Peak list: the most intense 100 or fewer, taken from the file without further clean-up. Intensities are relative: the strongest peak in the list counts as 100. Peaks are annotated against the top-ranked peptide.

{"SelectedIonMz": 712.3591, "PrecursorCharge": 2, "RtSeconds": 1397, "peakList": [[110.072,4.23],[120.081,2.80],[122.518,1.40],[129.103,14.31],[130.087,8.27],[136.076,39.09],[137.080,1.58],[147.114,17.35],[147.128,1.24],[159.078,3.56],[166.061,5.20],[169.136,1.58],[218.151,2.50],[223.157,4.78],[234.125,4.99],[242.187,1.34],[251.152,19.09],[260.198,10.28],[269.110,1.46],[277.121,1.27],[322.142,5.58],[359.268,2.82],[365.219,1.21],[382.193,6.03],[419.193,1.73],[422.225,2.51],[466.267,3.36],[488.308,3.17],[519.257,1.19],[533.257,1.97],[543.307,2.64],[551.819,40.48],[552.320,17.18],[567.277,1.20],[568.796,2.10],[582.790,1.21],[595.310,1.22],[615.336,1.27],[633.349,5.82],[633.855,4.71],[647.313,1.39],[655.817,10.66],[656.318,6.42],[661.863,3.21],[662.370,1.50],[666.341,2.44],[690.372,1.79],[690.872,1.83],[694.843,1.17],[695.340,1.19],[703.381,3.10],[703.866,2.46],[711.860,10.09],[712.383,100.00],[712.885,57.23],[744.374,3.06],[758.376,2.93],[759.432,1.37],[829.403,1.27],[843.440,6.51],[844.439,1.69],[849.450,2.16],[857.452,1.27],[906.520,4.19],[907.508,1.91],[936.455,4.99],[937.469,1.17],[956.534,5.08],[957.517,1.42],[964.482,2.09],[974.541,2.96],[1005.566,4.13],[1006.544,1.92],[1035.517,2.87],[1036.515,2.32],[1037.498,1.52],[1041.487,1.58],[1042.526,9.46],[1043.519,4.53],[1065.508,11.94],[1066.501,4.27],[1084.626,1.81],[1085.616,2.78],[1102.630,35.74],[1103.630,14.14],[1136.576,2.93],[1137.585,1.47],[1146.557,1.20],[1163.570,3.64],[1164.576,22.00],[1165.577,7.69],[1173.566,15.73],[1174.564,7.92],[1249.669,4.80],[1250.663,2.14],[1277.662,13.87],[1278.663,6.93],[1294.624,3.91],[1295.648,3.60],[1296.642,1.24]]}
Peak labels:
147.114	y1 +K
218.151	y2 +A
365.219	y3 +F
466.267	y4 +T
595.310	y5 +E
758.376	y6 +Y
857.452	y7 +V
1042.526	y9 +GQ
1173.566	y10 +M
655.817	y11²⁺ +H
251.152	b2 +LH
382.193	b3 +M
567.277	b5 +GQ
666.341	b6 +V
829.403	b7 +Y
129.103	y1-H2O
130.087	y1-NH3
1041.487	b9-H2O
223.157	a2
110.072	immonium H
120.081	immonium F
136.076	immonium Y
137.080	immonium Y M+1
656.318	y11²⁺ M+1
1174.564	y10 M+1
Top hit: LHMGQVYETFAK
ID confidence: 99%
Lower-ranked matches: -
Modified residues: none
Calculated monoisotopic mass: 1422.6966 Da
Matched intensity: 27%
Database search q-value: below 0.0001
Species: Acididesulfobacillus acetoxydans
Observed mass: 1422.704 Da
Another precursor seems to contribute: TGYPVFRDEVLK, 2+, precursor 712.39. Ions: b2 159.078, y2 260.198, b3 322.142, y3 359.268, b4 419.193, y4 488.308, b9 1065.508, y9 1102.630, b10 1164.576, b11 1277.662

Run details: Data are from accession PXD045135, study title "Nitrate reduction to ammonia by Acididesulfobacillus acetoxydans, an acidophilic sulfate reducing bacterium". Species of origin: Acididesulfobacillus acetoxydans. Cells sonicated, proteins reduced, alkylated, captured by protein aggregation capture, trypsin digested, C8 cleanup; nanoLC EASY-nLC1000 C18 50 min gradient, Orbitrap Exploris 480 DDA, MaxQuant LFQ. Sample details: strain: DSM 29876; material: cells; medium: anoxic basal medium with glycerol and yeast extract; time: mid-exponential phase; treatment: nitrate as electron acceptor (20 mM nitrate). Enzyme: trypsin. These are HCD spectra acquired on Orbitrap Exploris 480.